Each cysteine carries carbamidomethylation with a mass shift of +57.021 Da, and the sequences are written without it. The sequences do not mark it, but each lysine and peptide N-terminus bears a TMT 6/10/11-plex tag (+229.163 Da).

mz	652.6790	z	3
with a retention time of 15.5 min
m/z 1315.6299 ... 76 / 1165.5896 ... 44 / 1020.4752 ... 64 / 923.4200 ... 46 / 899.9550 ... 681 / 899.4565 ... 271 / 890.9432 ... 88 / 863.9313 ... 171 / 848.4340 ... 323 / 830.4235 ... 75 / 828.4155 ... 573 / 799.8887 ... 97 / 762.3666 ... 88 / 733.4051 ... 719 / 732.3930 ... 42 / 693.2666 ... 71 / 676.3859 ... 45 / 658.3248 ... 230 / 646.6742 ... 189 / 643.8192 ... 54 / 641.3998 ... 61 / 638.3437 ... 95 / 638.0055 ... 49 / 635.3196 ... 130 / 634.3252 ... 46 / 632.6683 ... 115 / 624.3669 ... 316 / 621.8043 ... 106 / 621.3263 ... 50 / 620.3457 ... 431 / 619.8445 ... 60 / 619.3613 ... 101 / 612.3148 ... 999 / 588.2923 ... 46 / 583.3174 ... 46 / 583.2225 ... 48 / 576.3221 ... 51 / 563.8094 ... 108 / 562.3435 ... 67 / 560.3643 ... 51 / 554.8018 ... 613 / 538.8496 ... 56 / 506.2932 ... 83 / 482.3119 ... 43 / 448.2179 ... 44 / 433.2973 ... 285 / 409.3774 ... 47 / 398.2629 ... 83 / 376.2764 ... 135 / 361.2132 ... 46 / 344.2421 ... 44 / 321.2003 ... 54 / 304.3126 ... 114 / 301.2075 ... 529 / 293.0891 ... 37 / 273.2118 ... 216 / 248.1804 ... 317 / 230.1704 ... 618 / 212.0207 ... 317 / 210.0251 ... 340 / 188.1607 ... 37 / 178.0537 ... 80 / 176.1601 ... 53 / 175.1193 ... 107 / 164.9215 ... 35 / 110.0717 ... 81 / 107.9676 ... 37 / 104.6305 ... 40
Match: APSRPPTGDDGGGEGK
Probability: 0.99
Next best: n/a
Modified residues: only the fixed ones; Formula: C76[13C]8H136N22[15N]2O29; Monoisotopic mass: 1955.0114 Da; Precursor error: +1.9 ppm; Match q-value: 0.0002; Taxon: Rattus norvegicus; Order not shown by the fragments: S3-R4, P5-T7, G8-D9
Labelled peaks:
376.2764,y1
433.2973,y2
562.3435,y3
619.3613,y4
676.3859,y5
733.4051,y6
848.4340,y7
1020.4752,y9
1315.6299,y12
658.3248,y12 2+
828.4155,y15 2+
301.2075,b1
398.2629,b2
641.3998,b4
321.2003,b4 2+
554.8018,b9 2+
612.3148,b10 2+
762.3666,b14 2+
830.4235,y7-H2O
624.3669,b4-NH3
361.2132,b5-NH3 2+
273.2118,a1
646.6742,prec-H2O 3+
230.1704,cleaved tag

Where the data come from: The sample is from Rattus norvegicus. The digestion used trypsin. MS/MS on Q Exactive HF, fragmentation by HCD.